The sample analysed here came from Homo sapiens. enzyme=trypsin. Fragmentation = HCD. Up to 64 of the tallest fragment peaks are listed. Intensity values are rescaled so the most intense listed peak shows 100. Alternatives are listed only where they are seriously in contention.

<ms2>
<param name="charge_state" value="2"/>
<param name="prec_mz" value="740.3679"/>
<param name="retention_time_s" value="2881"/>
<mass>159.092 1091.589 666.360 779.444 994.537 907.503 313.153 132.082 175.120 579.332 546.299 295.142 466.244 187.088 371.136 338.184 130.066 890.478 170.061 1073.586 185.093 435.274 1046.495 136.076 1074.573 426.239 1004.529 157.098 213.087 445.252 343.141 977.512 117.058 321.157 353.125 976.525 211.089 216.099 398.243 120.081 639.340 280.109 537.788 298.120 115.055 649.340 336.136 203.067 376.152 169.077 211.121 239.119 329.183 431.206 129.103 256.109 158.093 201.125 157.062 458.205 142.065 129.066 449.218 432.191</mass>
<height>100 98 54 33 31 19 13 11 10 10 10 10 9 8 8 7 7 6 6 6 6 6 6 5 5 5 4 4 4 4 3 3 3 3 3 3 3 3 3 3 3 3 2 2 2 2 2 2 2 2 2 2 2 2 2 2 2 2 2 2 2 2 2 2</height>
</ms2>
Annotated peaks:
mz,ion
159.092,imm W
1091.589,y9+
666.360,y5+
779.444,y6+
994.537,y8+
907.503,y7+
313.153,int(PSQ)
175.120,y1+
579.332,y4+
546.299,y9++
295.142,int(PSQ-H2O)
466.244,y3+
371.136,b3-H2O+
338.184,y2+
890.478,y7-NH3+
1073.586,y9-H2O+
185.093,int(PS)
136.076,imm Y
1074.573,y9-NH3+
426.239,int(PSQI)
157.098,int(PS-CO)
445.252,y7-H2O++
977.512,y8-NH3+
321.157,y2-NH3+
976.525,y8-H2O+
216.099,int(SQ)
639.340,y10++
537.788,y9-NH3++
649.340,y5-NH3+
203.067,b2+
329.183,int(SQI)
158.093,y1-NH3+
201.125,int(IS)
458.205,int(SWPS)
449.218,y3-NH3+
Ranked matches:
- N(deam)SWPSQISLQYR | 99%
PTMs: deamidation on N1 | Formula: C66H98N18O21 | Calculated mass: 1478.7154 Da | Mass error: +4.0 ppm | Explained intensity: 83% | Bonds covered: 10 of 11 | Protein match: Chymotrypsin-like elastase family member 1 (CELA1, Q9UNI1) | Protein positions: 28-39 | Organism: Homo sapiens | Observed mass: 1478.721 Da | Order not fixed by the main ion series: N1-S2